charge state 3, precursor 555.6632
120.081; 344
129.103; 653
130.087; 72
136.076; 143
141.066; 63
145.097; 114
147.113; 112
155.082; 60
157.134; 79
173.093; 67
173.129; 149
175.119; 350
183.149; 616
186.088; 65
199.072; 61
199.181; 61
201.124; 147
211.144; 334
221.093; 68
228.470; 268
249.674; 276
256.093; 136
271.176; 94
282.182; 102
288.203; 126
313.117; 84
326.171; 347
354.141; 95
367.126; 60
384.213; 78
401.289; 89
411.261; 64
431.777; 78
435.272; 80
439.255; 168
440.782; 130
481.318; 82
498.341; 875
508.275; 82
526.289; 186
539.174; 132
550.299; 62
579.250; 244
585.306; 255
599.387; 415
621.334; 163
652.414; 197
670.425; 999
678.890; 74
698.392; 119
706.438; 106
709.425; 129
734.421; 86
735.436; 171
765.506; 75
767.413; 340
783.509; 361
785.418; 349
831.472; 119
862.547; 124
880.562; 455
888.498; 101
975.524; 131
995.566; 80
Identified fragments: [(145.10, "internal AT-CO"), (155.08, "internal AT-H2O"), (173.09, "internal AT"), (173.13, "internal LS-CO"), (175.12, "y1"), (183.15, "internal PL-CO"), (201.12, "internal LS"), (211.14, "internal PL"), (249.67, "y4²⁺"), (271.18, "y2-NH3"), (282.18, "internal PLA"), (288.20, "y2"), (326.17, "internal PLD"), (384.21, "b7-H2O²⁺"), (401.29, "y3"), (411.26, "internal LSPL"), (431.78, "y8-H2O²⁺"), (439.26, "internal PLDL"), (440.78, "y8²⁺"), (481.32, "y4-NH3"), (498.34, "y4"), (526.29, "internal PLDLS"), (585.31, "b5"), (599.39, "y5"), (652.41, "y6-H2O"), (670.43, "y6"), (698.39, "b6"), (765.51, "y7-H2O"), (767.41, "b7-H2O"), (783.51, "y7"), (785.42, "b7"), (862.55, "y8-H2O"), (880.56, "y8"), (995.57, "b9")]
Call: KMPLDLSPLATPIIR
Confidence in the match: 0.99
Could also be: none
Modified residues: none | Chemical formula: C76H133N19O20S | Calculated mass: 1663.9695 Da | Intensity explained: 67% | From protein: Cyclic AMP-dependent transcription factor ATF-2 (ATF2, P15336) | Position in protein: 106-120 | Observed mass: 1663.968 Da

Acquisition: Organism of origin: Homo sapiens. Sample conditions: strain: HEK-293T; material: nuclear extract; extract: mNeonGreen-Trap immunoprecipitation. Proteins were cut into peptides with trypsin. Note that the data were acquired on Orbitrap Exploris 480 with HCD fragmentation.